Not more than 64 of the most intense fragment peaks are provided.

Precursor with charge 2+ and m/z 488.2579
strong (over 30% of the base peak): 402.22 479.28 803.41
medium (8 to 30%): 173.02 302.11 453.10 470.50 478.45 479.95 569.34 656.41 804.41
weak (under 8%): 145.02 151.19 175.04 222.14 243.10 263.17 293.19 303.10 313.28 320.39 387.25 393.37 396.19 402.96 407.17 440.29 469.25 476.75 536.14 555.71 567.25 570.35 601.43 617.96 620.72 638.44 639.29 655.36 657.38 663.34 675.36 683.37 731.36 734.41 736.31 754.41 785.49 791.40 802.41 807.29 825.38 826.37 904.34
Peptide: ATFSEFAAK[+4.0251] (99%)
Modified residues: a SILAC label on K9
Monoisotopic mass: 974.5011 Da
Precursor error: +0.1 ppm
Bonds covered: 8 of 8
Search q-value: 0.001
Source protein: Transcription elongation regulator 1 (TCERG1, O14776)
Location: 745-753
Observed mass: 974.501 Da
Labelled peaks: 145.02 a2, 173.02 b2, 222.14 y2, 293.19 y3, 302.11 b3-18, 402.22 y7^2, 407.17 b4, 440.29 y4, 453.10 y8^2, 479.28 precursor-18^2, 536.14 b5, 569.34 y5, 570.35 y5 M+1, 638.44 y6-18, 655.36 a6, 656.41 y6, 657.38 y6 M+1, 736.31 b7-18, 754.41 b7, 785.49 y7-18, 803.41 y7, 804.41 y7 M+1, 807.29 b8-18, 825.38 b8, 826.37 b8 M+1

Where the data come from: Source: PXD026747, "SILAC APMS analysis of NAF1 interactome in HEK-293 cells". Origin (species): Homo sapiens. SILAC (light/medium/heavy) GFP-Trap IP, SDS-PAGE, ten gel slices, in-gel trypsin digestion, nanoLC on LTQ Orbitrap Elite, CID in ion trap. Sample conditions: strain: Flp-In T-REx 293; material: cells; time: 3 h induction. Digestion was done with trypsin. Spectrometer: LTQ Orbitrap Elite. Fragment m/z values are accurate only to about 0.5.